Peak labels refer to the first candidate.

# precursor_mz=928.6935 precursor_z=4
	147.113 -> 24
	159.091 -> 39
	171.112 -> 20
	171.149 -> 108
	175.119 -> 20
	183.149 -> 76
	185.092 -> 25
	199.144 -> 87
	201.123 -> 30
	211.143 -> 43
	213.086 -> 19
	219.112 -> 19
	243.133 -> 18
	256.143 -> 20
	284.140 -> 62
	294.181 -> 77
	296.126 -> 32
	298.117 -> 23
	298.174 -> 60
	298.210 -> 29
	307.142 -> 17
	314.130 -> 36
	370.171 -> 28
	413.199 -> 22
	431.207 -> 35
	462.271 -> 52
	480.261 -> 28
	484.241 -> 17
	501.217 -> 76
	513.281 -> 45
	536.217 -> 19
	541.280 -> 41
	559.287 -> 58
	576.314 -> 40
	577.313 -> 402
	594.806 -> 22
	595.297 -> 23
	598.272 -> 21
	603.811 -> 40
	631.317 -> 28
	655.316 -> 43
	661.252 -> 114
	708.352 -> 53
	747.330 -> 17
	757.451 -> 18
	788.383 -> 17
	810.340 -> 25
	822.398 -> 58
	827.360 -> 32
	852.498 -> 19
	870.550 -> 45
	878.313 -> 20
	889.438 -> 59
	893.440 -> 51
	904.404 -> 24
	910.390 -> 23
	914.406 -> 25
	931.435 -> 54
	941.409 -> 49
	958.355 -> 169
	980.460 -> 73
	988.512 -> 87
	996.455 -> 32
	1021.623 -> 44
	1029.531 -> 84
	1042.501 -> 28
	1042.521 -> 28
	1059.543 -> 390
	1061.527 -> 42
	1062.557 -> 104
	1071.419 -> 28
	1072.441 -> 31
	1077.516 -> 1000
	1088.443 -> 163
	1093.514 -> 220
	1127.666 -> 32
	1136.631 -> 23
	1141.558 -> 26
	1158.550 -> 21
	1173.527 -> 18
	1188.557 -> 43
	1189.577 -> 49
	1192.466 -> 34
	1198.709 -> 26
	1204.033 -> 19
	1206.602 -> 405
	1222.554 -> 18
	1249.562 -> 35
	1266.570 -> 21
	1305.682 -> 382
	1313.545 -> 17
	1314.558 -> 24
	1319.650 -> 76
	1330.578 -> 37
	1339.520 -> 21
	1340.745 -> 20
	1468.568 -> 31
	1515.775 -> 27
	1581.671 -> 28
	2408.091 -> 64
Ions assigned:
147.113,y1 +K
294.181,y2 +F
480.261,y3 +W
577.313,y4 +P
708.352,y5 +M
822.398,y6 +N
893.440,y7 +A
980.460,y8 +S
1077.516,y9 +P
1319.650,y11 +LE
1204.033,y21^2+
462.271,b4
576.314,b5 +N
788.383,b7 +PD
889.438,b8 +T
988.512,b9 +V
1059.543,b10 +A
1206.602,b11 +F
603.811,b11^2+
1305.682,b12 +V
1188.557,y10-H2O
559.287,b5-NH3
1042.521,b10-NH3
1189.577,b11-NH3
594.806,b11-H2O^2+
595.297,b11-NH3^2+
171.112,int. IG
183.149,int. PI-CO
185.092,int. PS
201.123,int. TV
211.143,int. PI
213.086,int. PD
219.112,int. AF
243.133,int. LE
256.143,int. PW-CO
284.140,int. PW
298.174,int. PIS
370.171,int. PSAN
431.207,int. PWF
484.241,int. PDTVA
541.280,int. PISGW
655.316,int. PISGWN
159.091,imm(W)
Call: KIGYNPDTVAFVPISGWNGDNM[Oxidation]LEPSANMPWFK [0.98]
Modifications: oxidation on M22; Monoisotopic mass: 3710.7538 Da; Bond coverage: 18 of 32; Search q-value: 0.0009; Order not fixed by the main ion series: K1-Y4, P6-D7, P13-M22, L23-E24

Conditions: The sample under study is from Cricetulus griseus. Membrane fractions solubilised with amphipol A8-35, reduced with DTT, alkylated with iodoacetamide, trypsin digested; label-free nano LC-MS/MS (uPAC column, Ultimate 3000) on a Q Exactive HF, HCD fragmentation, processed with MaxQuant. The sample was digested using trypsin. The instrument was Q Exactive HF. Fragment peaks have been charge-reduced to 1+ wherever their charge could be determined.